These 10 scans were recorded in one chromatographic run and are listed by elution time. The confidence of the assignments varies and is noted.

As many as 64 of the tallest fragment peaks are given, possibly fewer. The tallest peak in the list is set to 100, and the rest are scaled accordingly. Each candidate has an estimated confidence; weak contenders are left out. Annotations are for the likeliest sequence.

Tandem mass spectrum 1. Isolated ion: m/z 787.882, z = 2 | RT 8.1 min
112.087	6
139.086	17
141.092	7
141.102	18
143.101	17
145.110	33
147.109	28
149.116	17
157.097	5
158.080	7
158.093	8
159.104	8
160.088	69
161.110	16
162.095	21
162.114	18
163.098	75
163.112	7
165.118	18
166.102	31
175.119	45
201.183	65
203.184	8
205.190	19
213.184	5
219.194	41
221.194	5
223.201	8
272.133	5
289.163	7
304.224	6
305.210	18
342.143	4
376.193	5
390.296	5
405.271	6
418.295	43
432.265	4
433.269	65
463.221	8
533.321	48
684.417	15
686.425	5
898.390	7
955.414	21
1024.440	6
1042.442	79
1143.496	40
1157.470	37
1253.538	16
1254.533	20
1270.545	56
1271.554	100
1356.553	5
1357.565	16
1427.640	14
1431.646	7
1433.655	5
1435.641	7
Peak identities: {"175.119": "y1", "376.193": "y4", "463.221": "y5", "955.414": "y11", "1042.442": "y12", "1157.470": "y13", "418.295": "b1", "533.321": "b2", "158.093": "y1-NH3", "1024.440": "y12-H2O", "390.296": "a1", "112.087": "R-NH3 immonium", "305.210": "whole tag"}
Assignment: (+304.21)-LDSSGSSSSSGSGR - probable, 90%

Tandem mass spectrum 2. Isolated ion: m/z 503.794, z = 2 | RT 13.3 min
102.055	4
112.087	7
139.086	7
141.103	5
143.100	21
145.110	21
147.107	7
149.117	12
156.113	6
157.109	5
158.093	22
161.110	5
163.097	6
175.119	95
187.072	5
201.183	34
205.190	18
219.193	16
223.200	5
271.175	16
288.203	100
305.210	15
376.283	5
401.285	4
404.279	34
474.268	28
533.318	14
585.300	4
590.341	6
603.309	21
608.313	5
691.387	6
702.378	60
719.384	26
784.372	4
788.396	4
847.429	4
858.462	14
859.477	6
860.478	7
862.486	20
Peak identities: {"175.119": "y1", "288.203": "y2", "401.285": "y3", "719.384": "b5", "157.109": "y1-H2O", "158.093": "y1-NH3", "271.175": "y2-NH3", "702.378": "b5-NH3", "112.087": "R-NH3 immonium"}
Assignment: (+42.01)-MRIYLLR - outside chance, 25%

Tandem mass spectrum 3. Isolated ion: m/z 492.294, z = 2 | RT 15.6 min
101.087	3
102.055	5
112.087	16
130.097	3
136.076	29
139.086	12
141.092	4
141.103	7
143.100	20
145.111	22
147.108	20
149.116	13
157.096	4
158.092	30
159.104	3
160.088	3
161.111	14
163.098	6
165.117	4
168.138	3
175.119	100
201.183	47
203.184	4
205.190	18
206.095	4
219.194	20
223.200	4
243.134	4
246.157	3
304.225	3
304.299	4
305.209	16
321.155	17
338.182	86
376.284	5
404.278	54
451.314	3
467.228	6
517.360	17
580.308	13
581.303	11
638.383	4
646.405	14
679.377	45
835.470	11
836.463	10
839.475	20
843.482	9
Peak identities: none
Assignment: not identified

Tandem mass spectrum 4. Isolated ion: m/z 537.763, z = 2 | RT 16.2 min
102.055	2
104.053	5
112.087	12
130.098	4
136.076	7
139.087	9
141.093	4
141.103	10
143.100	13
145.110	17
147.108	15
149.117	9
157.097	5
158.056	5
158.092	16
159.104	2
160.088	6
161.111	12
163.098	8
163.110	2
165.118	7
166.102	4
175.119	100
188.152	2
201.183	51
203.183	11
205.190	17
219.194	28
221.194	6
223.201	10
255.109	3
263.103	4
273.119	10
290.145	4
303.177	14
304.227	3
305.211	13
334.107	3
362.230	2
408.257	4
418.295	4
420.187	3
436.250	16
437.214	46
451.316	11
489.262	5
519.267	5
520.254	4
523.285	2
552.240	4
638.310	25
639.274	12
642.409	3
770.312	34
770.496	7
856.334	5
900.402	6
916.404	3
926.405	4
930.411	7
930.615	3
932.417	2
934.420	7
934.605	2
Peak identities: none
Assignment: unassigned

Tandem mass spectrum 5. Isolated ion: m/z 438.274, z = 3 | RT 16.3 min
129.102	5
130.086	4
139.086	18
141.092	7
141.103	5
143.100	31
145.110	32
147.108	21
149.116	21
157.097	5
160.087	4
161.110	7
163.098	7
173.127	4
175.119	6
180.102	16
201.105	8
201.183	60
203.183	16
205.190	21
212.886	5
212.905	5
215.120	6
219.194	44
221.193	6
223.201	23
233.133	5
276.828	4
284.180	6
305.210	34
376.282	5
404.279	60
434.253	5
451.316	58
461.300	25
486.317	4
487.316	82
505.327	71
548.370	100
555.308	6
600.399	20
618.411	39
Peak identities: none
Assignment: no reliable match

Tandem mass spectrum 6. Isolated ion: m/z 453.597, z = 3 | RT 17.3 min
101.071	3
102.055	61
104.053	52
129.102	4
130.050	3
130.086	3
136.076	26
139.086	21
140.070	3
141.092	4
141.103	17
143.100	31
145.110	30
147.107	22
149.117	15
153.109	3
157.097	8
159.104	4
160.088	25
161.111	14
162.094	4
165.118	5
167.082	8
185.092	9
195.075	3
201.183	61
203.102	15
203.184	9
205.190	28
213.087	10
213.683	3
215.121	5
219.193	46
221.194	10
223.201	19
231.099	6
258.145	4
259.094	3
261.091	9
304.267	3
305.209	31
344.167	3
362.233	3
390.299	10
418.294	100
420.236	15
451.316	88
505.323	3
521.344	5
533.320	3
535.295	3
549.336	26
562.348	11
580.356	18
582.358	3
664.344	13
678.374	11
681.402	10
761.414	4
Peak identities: none
Assignment: no reliable match

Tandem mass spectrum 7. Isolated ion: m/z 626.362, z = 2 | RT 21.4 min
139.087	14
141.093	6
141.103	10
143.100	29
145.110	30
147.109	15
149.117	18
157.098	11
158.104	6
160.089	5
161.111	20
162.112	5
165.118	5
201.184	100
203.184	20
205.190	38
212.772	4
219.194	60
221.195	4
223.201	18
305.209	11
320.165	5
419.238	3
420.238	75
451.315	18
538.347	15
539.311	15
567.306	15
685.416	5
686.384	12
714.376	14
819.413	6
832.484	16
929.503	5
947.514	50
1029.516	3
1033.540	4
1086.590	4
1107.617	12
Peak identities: {"685.416": "y5", "832.484": "y6", "420.238": "b1", "567.306": "b2", "539.311": "b6++"}
Assignment: (+304.21)-DFHFLLR - outside chance, 30%; (+304.21)-DFFHLLR - outside chance, 10%
The order of two neighbouring residues is in doubt.

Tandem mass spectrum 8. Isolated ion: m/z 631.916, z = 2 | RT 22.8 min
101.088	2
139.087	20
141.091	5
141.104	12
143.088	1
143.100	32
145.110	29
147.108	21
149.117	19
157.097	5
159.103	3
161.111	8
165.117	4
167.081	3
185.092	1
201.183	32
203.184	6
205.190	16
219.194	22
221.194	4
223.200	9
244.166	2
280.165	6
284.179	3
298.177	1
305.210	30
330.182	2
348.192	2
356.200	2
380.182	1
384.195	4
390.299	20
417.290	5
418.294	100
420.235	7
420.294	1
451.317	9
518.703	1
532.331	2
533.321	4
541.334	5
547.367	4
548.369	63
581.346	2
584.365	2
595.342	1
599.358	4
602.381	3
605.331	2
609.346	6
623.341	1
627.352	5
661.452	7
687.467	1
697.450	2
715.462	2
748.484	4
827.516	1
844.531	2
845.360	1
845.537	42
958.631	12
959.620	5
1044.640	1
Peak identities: none
Assignment: unassigned

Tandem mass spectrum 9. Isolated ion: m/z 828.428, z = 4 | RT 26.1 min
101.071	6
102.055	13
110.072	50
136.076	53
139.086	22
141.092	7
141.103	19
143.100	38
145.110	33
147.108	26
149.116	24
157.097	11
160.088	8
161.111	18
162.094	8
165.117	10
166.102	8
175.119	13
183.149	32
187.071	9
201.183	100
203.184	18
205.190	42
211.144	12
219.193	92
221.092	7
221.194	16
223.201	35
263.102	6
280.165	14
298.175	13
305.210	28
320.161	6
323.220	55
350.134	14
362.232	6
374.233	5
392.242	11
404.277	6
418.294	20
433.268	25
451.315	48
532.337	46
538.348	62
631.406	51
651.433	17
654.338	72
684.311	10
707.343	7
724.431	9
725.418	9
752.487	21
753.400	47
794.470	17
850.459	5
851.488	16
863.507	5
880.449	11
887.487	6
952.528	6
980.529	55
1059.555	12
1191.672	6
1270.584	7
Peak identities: none
Assignment: unknown

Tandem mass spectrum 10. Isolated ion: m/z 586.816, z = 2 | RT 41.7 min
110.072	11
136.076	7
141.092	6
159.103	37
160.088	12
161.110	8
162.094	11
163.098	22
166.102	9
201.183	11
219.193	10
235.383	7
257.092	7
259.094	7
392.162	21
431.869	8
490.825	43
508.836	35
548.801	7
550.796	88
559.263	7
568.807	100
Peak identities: none
Assignment: no reliable match

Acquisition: Biological source: Acanthochromis polyacanthus. Recorded for this sample: material: whole brain; time: juvenile, 5 weeks old; extract: protein, tryptic peptides, SCX fractionated; mixed channels: control and elevated CO2 (short-term, long-term, inter-generational) for sensitive and tolerant parental phenotypes. The peptides come from proteins digested with trypsin. The data come from Q Exactive HF.